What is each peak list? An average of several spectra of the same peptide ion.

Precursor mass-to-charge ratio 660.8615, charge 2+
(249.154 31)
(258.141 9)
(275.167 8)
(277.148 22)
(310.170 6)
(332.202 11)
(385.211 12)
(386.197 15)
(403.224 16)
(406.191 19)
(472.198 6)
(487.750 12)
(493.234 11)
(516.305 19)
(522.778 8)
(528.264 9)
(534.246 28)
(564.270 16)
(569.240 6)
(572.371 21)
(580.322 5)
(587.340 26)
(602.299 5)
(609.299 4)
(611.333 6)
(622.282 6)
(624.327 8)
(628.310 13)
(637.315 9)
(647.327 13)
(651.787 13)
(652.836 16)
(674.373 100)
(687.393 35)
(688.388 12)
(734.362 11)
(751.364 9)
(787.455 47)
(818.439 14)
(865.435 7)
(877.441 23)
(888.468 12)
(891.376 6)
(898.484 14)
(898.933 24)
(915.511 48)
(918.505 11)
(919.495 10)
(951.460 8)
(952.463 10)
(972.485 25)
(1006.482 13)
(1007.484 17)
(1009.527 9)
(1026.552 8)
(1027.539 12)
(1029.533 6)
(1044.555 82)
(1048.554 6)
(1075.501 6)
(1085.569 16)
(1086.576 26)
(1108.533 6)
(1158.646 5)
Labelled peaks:
275.167: y2
403.224: y3
516.305: y4
587.340: y5
674.373: y6
787.455: y7
915.511: y8
1044.555: y9
522.778: y9(2+)
277.148: b2
406.191: b3
534.246: b4
647.327: b5
734.362: b6
258.141: y2-NH3
385.211: y3-H2O
386.197: y3-NH3
898.484: y8-NH3
1026.552: y9-H2O
249.154: a2
Putative IDs:
#1 YIEQISALQQK [near certain]
Mods: none; Elemental formula: C59H97N15O19; Calculated monoisotopic mass: 1319.7085 Da; Residues the ladder does not order: Y1-I2, Q10-K11

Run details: Taxon: Zea mays. The data were collected using CID fragmentation.